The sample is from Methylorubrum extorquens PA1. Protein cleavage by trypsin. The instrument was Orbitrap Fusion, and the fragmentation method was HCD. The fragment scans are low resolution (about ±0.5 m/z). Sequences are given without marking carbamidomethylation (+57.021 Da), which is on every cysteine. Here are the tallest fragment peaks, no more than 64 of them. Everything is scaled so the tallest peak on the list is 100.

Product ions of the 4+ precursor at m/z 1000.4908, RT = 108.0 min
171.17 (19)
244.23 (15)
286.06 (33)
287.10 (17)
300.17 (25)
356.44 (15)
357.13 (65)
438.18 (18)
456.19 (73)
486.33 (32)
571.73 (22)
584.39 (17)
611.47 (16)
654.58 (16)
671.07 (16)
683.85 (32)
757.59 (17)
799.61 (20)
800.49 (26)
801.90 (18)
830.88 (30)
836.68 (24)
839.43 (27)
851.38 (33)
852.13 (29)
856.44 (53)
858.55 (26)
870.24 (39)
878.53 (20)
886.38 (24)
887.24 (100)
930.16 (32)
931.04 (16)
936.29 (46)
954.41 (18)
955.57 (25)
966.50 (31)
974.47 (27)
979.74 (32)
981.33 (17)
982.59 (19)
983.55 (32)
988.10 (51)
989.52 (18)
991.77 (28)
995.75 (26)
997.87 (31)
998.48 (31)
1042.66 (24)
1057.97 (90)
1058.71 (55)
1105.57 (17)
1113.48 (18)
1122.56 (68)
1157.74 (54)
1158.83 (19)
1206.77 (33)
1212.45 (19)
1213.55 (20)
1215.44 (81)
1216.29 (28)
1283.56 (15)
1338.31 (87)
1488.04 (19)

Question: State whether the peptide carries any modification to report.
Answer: No modifications to list.

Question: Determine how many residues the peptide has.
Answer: Residues: 39.

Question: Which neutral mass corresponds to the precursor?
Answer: Neutral mass = 4 × (m/z − 1.00728) = 3997.934 Da.

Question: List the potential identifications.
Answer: AVDAVQSEILDAIGGMDAEDQVAVDEAMIALDGTPNKAR
Posterior probability: 99%
Competing matches: -

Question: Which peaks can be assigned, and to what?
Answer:
858.55: y8
486.33: y9²⁺ +L
1042.66: y10 +A
936.29: y18²⁺
1057.97: y20²⁺ +DQ
1157.74: y22²⁺ +AE
1215.44: y23²⁺ +D
930.16: y27³⁺
171.17: b2 +AV
286.06: b3 +D
357.13: b4 +A
456.19: b5 +V
584.39: b6 +Q
800.49: b8 +SE
1212.45: b12
954.41: y9-NH3
438.18: b5-H2O
1105.57: b22-H2O²⁺

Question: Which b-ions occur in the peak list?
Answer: b2, b3, b4, b5, b6, b8 and b12.

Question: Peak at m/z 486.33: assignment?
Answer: Assignment for m/z 486.33: y9²⁺, i.e. the last 9 residues (LDGTPNKAR), charge 2+.

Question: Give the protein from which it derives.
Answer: Enolase (eno, A9W6G9), residues 67 to 105.

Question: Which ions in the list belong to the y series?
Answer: y8, y9, y10, y18, y20, y22, y23 and y27.